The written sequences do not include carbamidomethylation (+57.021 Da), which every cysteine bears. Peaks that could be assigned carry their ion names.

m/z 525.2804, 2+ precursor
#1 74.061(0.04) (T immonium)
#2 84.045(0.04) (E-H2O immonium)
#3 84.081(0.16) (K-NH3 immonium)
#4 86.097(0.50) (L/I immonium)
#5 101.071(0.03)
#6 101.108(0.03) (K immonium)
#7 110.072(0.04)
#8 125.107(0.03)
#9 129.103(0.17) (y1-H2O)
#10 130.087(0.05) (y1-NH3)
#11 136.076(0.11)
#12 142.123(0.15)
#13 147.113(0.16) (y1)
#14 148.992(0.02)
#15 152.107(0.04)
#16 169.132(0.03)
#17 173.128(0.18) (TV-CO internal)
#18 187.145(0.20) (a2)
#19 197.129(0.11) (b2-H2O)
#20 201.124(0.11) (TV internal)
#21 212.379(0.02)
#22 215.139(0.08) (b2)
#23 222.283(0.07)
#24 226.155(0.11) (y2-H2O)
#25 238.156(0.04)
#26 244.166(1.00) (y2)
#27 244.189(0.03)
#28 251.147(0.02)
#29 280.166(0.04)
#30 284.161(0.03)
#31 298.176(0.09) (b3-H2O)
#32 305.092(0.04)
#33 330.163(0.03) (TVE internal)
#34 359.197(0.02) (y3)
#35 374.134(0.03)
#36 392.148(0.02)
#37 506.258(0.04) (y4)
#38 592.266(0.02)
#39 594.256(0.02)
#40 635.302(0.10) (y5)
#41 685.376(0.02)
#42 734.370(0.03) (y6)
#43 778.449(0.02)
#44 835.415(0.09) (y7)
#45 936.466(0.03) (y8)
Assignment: LTTVEFDPK, probability 0.99
Modified residues: none | Mass error: +2.1 ppm | Protein match: O-methyltransferase (SMACR_05047, A0A8S8ZZ85) | Location: 103-111 | Order taken from the database: none

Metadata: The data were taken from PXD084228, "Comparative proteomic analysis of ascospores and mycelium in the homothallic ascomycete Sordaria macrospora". The biological source of the sample is Sordaria macrospora. Experimental condition: genotype: wild type; medium: SWG medium. Enzymatic digestion was performed using trypsin. The measurements used Q Exactive HF as the mass spectrometer and HCD for fragmentation.